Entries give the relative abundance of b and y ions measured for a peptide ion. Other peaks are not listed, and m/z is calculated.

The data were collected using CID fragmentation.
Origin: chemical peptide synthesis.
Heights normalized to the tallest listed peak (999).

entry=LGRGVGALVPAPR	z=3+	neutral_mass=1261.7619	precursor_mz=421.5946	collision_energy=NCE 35
peak_mz	RelativeIntensity	Ion
171.113	3	b2
172.108	1	y3(2+)
175.119	9	y1
220.634	288	y4(2+)
242.156	3	b5(2+)
270.169	52	y5(2+)
272.172	37	y2
306.185	3	b7(2+)
326.711	11	y6(2+)
327.214	11	b3
343.209	28	y3
362.727	108	b8(2+)
384.235	8	b4
390.740	6	y8(2+)
412.261	907	b9(2+)
440.262	999	y4
440.274	999	y9(2+)
460.787	14	b10(2+)
468.785	5	y10(2+)
483.304	5	b5
496.306	7	b11(2+)
539.330	37	y5
540.325	12	b6
546.835	2	y11(2+)
575.346	6	y12(2+)
611.362	14	b7
652.414	4	y6
724.446	93	b8
780.473	1	y8
823.515	109	b9
936.562	1	y10
$$$$

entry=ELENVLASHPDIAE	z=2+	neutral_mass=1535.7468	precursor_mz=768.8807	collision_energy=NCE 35
peak_mz	RelativeIntensity	Ion
219.098	19	y2
243.134	18	b2
332.182	14	y3
372.177	21	b3
420.198	1	y8(2+)
447.209	6	y4
476.740	2	y9(2+)
486.219	24	b4
497.254	5	b9(2+)
526.275	25	y10(2+)
544.261	403	y5
583.296	11	y11(2+)
585.288	303	b5
603.293	41	b11(2+)
647.817	40	y12(2+)
659.836	135	b12(2+)
681.320	438	y6
695.354	306	b13(2+)
698.372	223	b6
704.359	28	y13(2+)
839.389	848	y8
856.441	87	b8
952.473	999	y9
993.500	216	b9
1051.542	80	y10
1090.553	6	b10
1165.585	101	y11
1205.580	46	b11
1294.627	51	y12
1318.664	211	b12
1389.701	64	b13
$$$$

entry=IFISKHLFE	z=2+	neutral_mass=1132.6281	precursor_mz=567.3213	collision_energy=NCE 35
peak_mz	RelativeIntensity	Ion
261.160	515	b2
273.140	1	y4(2+)
295.129	223	y2
295.189	223	b5(2+)
337.187	3	y5(2+)
374.244	70	b3
380.703	10	y6(2+)
408.213	25	y3
420.261	59	b7(2+)
437.245	436	y7(2+)
461.276	36	b4
493.795	602	b8(2+)
510.779	461	y8(2+)
545.272	154	y4
589.371	22	b5
673.367	175	y5
726.430	255	b6
760.399	584	y6
839.514	287	b7
873.483	999	y7
986.582	51	b8
1020.551	53	y8
$$$$

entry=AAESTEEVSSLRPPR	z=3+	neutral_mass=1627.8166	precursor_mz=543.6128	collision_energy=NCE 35
peak_mz	RelativeIntensity	Ion
175.119	7	y1
185.116	4	y3(2+)
263.166	9	y4(2+)
272.124	89	b3
272.172	89	y2
319.708	16	y5(2+)
359.156	56	b4
363.224	191	y6(2+)
369.224	49	y3
406.741	230	y7(2+)
456.275	99	y8(2+)
460.204	56	b5
520.796	267	y9(2+)
525.326	211	y4
585.317	527	y10(2+)
589.246	33	b6
630.807	22	b12(2+)
635.841	407	y11(2+)
638.410	10	y5
679.333	724	b13(2+)
679.357	724	y12(2+)
718.289	21	b7
743.878	999	y13(2+)
779.397	77	y14(2+)
812.474	4	y7
817.357	27	b8
904.389	34	b9
911.542	3	y8
991.421	1	b10
1040.585	1	y9
1104.505	1	b11
$$$$

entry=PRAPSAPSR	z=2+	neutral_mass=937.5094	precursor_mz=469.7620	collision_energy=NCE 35
peak_mz	RelativeIntensity	Ion
175.119	194	y1
254.161	498	b2
255.145	66	b5(2+)
259.140	12	y5(2+)
262.151	22	y2
307.666	60	y6(2+)
325.198	147	b3
339.190	44	b7(2+)
343.185	42	y7(2+)
359.204	151	y3
382.706	27	b8(2+)
421.236	201	y8(2+)
422.251	93	b4
430.241	188	y4
509.283	79	b5
517.273	79	y5
580.320	545	b6
614.326	668	y6
677.373	2	b7
685.363	999	y7
764.405	169	b8
841.464	2	y8
$$$$

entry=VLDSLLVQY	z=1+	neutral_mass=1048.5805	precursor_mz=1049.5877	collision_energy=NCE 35
peak_mz	RelativeIntensity	Ion
310.140	7	y2
328.187	25	b3
409.208	20	y3
415.219	24	b4
522.292	48	y4
528.303	220	b5
635.376	37	y5
641.387	522	b6
722.408	309	y6
740.455	999	b7
837.435	14	y7
868.514	598	b8
950.519	1	y8
$$$$

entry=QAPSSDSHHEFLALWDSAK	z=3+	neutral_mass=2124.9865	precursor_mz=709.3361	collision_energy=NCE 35
peak_mz	RelativeIntensity	Ion
200.103	4	b2
210.608	1	y4(2+)
218.150	7	y2
297.156	7	b3
305.182	65	y3
360.190	14	y6(2+)
384.188	9	b4
420.209	44	y4
452.250	14	y8(2+)
471.220	22	b5
474.202	9	b9(2+)
525.785	19	y9(2+)
538.723	14	b10(2+)
586.247	22	b6
606.288	123	y5
658.835	119	y11(2+)
668.799	17	b12(2+)
673.279	30	b7
704.318	3	b13(2+)
719.372	104	y6
727.365	26	y12(2+)
760.860	18	b14(2+)
770.881	287	y13(2+)
790.409	175	y7
810.338	13	b8
828.394	64	y14(2+)
853.900	9	b15(2+)
871.910	63	y15(2+)
903.493	185	y8
911.413	18	b16(2+)
915.426	54	y16(2+)
947.397	23	b9
954.929	47	b17(2+)
963.953	999	y17(2+)
999.471	12	y18(2+)
1050.562	72	y9
1076.439	3	b10
1179.604	30	y10
1223.508	1	b11
1316.663	7	y11
1407.629	1	b13
1540.754	3	y13
$$$$